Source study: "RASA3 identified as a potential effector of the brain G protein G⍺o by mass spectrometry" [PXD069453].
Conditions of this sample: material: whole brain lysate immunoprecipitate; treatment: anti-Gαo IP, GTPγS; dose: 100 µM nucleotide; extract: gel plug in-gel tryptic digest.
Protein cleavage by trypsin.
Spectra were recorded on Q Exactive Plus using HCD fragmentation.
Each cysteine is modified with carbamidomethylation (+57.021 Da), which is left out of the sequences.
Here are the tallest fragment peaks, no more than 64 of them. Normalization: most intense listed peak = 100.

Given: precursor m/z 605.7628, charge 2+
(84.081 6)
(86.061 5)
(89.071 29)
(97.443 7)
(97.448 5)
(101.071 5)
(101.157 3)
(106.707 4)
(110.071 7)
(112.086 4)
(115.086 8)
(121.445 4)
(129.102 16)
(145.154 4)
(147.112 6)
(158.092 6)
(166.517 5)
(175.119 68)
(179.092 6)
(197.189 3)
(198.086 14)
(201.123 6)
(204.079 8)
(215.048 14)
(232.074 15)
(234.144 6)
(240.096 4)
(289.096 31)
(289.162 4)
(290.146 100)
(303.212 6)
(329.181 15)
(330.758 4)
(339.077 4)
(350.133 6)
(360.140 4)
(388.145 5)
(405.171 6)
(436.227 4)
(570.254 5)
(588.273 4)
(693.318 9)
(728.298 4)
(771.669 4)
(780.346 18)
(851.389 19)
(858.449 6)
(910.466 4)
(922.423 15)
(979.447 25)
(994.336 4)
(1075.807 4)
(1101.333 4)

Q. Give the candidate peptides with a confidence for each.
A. ACGAASACEVSK (99%)

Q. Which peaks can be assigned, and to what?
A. 84.08 is imm. K-NH3 | 129.10 is y(1)-H2O | 147.11 is y(1) | 204.08 is a(2) | 232.07 is b(2) | 234.14 is y(2) | 289.10 is b(3) | 693.32 is y(6) | 780.35 is y(7) | 851.39 is y(8) | 922.42 is y(9) | 979.45 is y(10)

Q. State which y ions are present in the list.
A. y1, y2, y6, y7, y8, y9 and y10.

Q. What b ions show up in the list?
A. b2 and b3.

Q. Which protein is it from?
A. Rho GTPase-activating protein 21 (Arhgap21, Q6DFV3), residues 19 to 30.

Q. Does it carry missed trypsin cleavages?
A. The peptide contains none.